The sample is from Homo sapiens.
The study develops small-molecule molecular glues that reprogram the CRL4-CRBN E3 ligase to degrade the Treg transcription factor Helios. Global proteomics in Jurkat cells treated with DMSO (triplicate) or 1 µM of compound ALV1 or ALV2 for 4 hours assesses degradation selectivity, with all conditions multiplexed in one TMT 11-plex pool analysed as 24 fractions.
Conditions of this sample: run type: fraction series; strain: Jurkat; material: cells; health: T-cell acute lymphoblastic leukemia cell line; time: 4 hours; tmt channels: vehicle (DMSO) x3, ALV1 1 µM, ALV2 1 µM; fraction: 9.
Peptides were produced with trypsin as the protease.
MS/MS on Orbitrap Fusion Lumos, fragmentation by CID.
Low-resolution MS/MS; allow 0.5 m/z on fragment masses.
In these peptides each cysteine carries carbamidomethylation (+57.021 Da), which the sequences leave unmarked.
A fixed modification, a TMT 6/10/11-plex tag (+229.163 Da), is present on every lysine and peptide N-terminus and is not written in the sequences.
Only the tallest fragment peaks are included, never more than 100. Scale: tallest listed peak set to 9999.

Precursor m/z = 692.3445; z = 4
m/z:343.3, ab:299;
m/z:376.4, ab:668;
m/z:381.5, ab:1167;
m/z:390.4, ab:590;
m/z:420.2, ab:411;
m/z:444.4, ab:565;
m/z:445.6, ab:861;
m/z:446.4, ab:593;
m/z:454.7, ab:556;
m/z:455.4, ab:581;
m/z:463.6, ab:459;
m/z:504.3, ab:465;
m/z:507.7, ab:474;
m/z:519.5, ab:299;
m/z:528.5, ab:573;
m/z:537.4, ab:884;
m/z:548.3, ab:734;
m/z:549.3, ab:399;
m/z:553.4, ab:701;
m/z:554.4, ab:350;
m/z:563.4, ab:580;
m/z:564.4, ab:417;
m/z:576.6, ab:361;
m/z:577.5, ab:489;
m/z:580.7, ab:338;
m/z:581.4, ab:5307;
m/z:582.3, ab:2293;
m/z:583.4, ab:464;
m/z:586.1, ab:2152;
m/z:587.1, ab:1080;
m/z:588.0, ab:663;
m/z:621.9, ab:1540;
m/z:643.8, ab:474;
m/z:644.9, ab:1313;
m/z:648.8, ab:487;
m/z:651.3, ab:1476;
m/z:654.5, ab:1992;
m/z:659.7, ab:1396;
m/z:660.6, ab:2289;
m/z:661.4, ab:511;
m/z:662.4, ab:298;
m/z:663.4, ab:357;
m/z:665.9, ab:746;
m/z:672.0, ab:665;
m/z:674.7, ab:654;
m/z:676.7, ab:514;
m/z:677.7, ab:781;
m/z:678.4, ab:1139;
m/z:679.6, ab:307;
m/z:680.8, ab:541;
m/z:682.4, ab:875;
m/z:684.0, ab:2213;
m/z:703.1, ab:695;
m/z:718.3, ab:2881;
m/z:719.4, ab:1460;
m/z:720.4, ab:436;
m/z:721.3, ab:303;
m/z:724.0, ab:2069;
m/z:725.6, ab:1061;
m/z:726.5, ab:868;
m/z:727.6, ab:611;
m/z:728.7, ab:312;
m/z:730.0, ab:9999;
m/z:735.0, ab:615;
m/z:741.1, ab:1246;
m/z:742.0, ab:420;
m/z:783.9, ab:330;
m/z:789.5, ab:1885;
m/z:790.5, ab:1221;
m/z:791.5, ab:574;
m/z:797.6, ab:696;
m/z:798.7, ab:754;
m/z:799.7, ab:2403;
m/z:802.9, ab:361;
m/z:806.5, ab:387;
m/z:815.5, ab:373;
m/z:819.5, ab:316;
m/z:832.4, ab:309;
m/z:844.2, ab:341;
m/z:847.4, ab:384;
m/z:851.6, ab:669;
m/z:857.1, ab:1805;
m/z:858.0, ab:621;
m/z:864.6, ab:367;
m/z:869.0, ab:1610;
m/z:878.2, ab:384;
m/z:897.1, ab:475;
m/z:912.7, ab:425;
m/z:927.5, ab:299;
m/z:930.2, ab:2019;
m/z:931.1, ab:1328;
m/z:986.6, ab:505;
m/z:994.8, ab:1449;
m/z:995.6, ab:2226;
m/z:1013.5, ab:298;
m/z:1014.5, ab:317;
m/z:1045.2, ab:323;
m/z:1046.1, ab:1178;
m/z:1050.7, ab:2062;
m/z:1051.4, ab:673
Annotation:
* 420.2 = y(4)
* 548.3 = y(5) +Q
* 718.3 = y(7) +GI
* 789.5 = y(8) +A
* 1013.5 = y(10) +SH
* 725.6 = y(13)++ +YLC
* 930.2 = y(16)++ +FDF
* 994.8 = y(17)++ +E
* 343.3 = b(1) +I
* 444.4 = b(2) +T
* 581.4 = b(3) +H
* 678.4 = b(4) +P
* 586.1 = b(8)++
* 741.1 = b(10)++ +FY
* 684.0 = b(15)+++
* 995.6 = y(10)-H2O
* 553.4 = a(3)
* 582.3 = b(3) isotope
* 719.4 = y(7) isotope
* 790.5 = y(8) isotope
Suggested sequence: ITHPTEFDFYLCSHAGIQGTSR (confidence 99%)
Modifications: only the fixed ones
Monoisotopic mass: 2765.3434 Da
Error: +2.0 ppm
Explained intensity: 32%
Protein: Protein argonaute-2 (AGO2, Q9UKV8)
Position in protein: 740-761
Precursor neutral mass: 2765.349 Da
Order taken from the database: F7-D8, L11-C12, S13-H14, G16-I17, G19-R22